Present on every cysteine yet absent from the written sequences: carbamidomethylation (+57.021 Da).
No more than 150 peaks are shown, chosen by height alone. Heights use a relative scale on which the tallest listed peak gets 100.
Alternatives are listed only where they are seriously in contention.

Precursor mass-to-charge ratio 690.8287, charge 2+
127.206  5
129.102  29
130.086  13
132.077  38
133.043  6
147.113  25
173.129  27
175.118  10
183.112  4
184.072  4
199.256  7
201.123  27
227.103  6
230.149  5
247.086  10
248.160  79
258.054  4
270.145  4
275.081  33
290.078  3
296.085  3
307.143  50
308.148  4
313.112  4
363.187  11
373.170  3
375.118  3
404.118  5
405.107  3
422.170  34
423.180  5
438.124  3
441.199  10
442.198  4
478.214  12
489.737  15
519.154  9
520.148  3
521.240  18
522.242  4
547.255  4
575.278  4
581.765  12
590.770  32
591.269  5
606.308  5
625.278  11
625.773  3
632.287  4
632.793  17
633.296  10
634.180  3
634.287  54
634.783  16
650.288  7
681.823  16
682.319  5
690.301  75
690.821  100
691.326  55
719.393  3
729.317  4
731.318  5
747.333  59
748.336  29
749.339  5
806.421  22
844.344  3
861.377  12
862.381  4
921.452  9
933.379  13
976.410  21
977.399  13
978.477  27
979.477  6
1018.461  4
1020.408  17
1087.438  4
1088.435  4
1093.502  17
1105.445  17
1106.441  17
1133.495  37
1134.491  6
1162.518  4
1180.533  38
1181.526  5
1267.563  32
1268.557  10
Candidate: ISSDGDSLKEDSK
Reliability: 0.75
Not ruled out: ISSDGDSLKDESK (prob. 0.20)
Precursor neutral mass: 1379.643 Da
Peak identities, assuming the first:
129.102	y1-H2O
130.086	y1-NH3
147.113	y1
173.129	a2
183.112	b2-H2O
201.123	b2
270.145	b3-H2O
373.170	internal KED
478.214	y4
489.737	y9++
547.255	y10++
581.765	y11-H2O++
590.770	y11++
591.269	y11++ M+1
606.308	y5
625.278	y12-H2O++
634.287	y12++
634.783	y12++ M+1
681.823	parent-H2O++
682.319	parent-H2O++ M+1
719.393	y6
806.421	y7
921.452	y8
978.477	y9
979.477	y9 M+1
1093.502	y10
1162.518	y11-H2O
1180.533	y11
1267.563	y12
1268.557	y12 M+1

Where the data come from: Digestion of the proteins employed trypsin. Note that fragmentation was by HCD.